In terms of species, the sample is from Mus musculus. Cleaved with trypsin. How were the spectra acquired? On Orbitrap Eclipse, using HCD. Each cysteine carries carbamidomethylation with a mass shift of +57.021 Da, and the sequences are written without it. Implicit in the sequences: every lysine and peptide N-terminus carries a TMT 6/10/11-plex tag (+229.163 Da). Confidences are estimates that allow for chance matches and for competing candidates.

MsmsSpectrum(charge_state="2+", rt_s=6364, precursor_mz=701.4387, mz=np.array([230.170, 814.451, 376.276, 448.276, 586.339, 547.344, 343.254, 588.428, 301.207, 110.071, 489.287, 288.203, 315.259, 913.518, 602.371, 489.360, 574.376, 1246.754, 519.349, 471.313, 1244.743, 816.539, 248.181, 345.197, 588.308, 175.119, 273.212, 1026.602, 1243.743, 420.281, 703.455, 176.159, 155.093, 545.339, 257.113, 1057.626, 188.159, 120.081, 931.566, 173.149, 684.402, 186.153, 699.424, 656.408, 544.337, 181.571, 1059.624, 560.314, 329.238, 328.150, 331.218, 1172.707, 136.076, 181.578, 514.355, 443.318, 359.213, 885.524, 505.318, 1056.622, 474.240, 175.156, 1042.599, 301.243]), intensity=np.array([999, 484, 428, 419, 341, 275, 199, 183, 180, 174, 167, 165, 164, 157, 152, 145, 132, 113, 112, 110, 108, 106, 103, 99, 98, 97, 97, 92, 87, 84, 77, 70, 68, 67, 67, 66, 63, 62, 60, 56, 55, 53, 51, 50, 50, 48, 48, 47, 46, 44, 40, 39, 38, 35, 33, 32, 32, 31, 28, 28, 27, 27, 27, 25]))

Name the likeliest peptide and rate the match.
- LQDLDVIK	almost certain, 99%

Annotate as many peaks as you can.
tag ion: 230.170
a1: 315.259
b1: 343.254
y1: 376.276
a2: 443.318
b2: 471.313
y2: 489.360
b3: 586.339
y3: 588.428
b4: 699.424
y4: 703.455
b5: 814.451
y5: 816.539
a6: 885.524
b6: 913.518
y6: 931.566
b7: 1026.602
y7-NH3: 1042.599
y7: 1059.624

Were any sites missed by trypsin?
There are none.

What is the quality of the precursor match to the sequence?
Expected m/z 701.4395; deviation -1.2 ppm.

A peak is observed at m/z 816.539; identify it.
Assignment for m/z 816.539: y5, i.e. the last 5 residues (LDVIK), charge 1+.